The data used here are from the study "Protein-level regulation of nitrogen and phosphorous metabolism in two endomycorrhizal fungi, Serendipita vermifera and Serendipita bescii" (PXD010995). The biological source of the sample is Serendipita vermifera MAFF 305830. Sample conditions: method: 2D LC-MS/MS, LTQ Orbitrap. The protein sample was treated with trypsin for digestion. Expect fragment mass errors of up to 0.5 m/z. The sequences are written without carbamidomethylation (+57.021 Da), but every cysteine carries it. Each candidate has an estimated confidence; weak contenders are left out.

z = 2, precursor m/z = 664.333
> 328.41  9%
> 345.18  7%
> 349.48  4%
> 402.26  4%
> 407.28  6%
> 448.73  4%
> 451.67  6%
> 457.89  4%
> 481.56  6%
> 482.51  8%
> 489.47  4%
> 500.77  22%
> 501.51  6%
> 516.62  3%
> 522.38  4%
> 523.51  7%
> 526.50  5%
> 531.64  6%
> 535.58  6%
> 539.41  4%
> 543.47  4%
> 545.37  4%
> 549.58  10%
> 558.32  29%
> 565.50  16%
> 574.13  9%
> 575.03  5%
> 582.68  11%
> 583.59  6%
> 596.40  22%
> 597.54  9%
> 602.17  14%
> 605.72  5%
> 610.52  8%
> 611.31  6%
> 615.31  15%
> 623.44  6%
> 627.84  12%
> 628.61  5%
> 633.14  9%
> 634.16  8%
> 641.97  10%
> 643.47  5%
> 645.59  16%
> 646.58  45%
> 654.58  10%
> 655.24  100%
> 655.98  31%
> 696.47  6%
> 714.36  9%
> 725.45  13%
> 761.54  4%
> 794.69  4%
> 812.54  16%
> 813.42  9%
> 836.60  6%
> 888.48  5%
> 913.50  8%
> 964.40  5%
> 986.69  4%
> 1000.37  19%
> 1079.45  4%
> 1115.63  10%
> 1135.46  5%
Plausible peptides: {"VLDSTSEGGHGLR": "confident"}
Mods: none
Chemical formula: C54H90N18O21
Theoretical neutral mass: 1326.6528 Da
Explained intensity: 43%
Cleavages seen: 9 of 12
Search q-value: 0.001
From protein: 3-isopropylmalate dehydrogenase (M408DRAFT_330369, A0A0C2XC78)
Organism: Serendipita vermifera
Neutral mass: 1326.651 Da
Order not fixed by the main ion series: V1-L2, G11-R13
Fragment annotation:
> 328.41  9% <b3>
> 345.18  7% <y3>
> 349.48  4% <unassigned>
> 402.26  4% <unassigned>
> 407.28  6% <unassigned>
> 448.73  4% <unassigned>
> 451.67  6% <unassigned>
> 457.89  4% <unassigned>
> 481.56  6% <unassigned>
> 482.51  8% <y4>
> 489.47  4% <unassigned>
> 500.77  22% <y10^2>
> 501.51  6% <unassigned>
> 516.62  3% <unassigned>
> 522.38  4% <y5-NH3>
> 523.51  7% <unassigned>
> 526.50  5% <unassigned>
> 531.64  6% <unassigned>
> 535.58  6% <unassigned>
> 539.41  4% <y5>
> 543.47  4% <unassigned>
> 545.37  4% <unassigned>
> 549.58  10% <y11-H2O^2>
> 558.32  29% <y11^2>
> 565.50  16% <unassigned>
> 574.13  9% <unassigned>
> 575.03  5% <unassigned>
> 582.68  11% <unassigned>
> 583.59  6% <unassigned>
> 596.40  22% <y6>
> 597.54  9% <y6 M+1>
> 602.17  14% <unassigned>
> 605.72  5% <unassigned>
> 610.52  8% <unassigned>
> 611.31  6% <unassigned>
> 615.31  15% <unassigned>
> 623.44  6% <unassigned>
> 627.84  12% <unassigned>
> 628.61  5% <unassigned>
> 633.14  9% <unassigned>
> 634.16  8% <unassigned>
> 641.97  10% <unassigned>
> 643.47  5% <unassigned>
> 645.59  16% <unassigned>
> 646.58  45% <unassigned>
> 654.58  10% <unassigned>
> 655.24  100% <precursor-H2O^2>
> 655.98  31% <unassigned>
> 696.47  6% <unassigned>
> 714.36  9% <b7-H2O>
> 725.45  13% <y7>
> 761.54  4% <unassigned>
> 794.69  4% <unassigned>
> 812.54  16% <y8>
> 813.42  9% <y8 M+1>
> 836.60  6% <unassigned>
> 888.48  5% <unassigned>
> 913.50  8% <y9>
> 964.40  5% <unassigned>
> 986.69  4% <unassigned>
> 1000.37  19% <unassigned>
> 1079.45  4% <unassigned>
> 1115.63  10% <y11>
> 1135.46  5% <unassigned>